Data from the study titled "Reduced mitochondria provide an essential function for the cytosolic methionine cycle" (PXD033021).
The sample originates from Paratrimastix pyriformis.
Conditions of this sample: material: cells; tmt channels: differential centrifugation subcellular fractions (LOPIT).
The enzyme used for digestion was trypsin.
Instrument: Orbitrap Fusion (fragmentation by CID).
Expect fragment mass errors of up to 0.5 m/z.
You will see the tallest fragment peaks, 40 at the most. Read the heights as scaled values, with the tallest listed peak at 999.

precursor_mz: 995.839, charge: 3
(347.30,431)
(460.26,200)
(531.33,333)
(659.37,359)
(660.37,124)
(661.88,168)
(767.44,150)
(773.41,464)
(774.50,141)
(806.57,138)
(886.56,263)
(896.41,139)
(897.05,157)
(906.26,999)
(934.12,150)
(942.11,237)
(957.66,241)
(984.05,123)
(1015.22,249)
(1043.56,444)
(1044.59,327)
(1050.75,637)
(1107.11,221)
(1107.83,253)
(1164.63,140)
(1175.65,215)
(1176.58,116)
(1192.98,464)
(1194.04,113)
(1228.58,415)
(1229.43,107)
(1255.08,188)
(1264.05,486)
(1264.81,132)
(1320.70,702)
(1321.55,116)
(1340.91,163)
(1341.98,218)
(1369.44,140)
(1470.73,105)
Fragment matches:
347.30	y3 +DGR
460.26	y4 +I
531.33	y5 +A
659.37	y7 +GA
773.41	y8 +N
886.56	y9 +L
957.66	y10 +A
1175.65	y12 +AM[Oxidation]
767.44	b5
896.41	b6 +E
1043.56	b7 +F
1340.91	b10 +PTV
806.57	b13^2 +EAA
906.26	b15^2 +QA
1015.22	b17^2 +AM[Oxidation]
1050.75	b18^2 +A
1107.11	b19^2 +L
1192.98	b21^2 +NG
1228.58	b22^2 +A
1264.05	b23^2 +A
897.05	b15-H2O^2
660.37	y7 iso1
774.50	y8 iso1
1044.59	b7 iso1
1176.58	y12 iso1
Peptide: [TMT6plex]-GFGYIEFPTVEAAQAAM[Oxidation]ALNGAAIDGR 0.90
Elemental formula: C130[13C]4H206N33[15N]O41S | Calculated mass: 2984.4905 Da | Bonds covered: 14 of 26 | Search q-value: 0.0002 | Source protein: Nucleolin S homeolog (PAPYR_8034, A0ABQ8UBH7) | Residues: 399-425 | Organism: Paratrimastix pyriformis | Neutral mass: 2984.495 Da | Residues whose order the peaks leave open: G1-I5, P8-V10, E11-A13, Q14-A15, A16-M17, D25-R27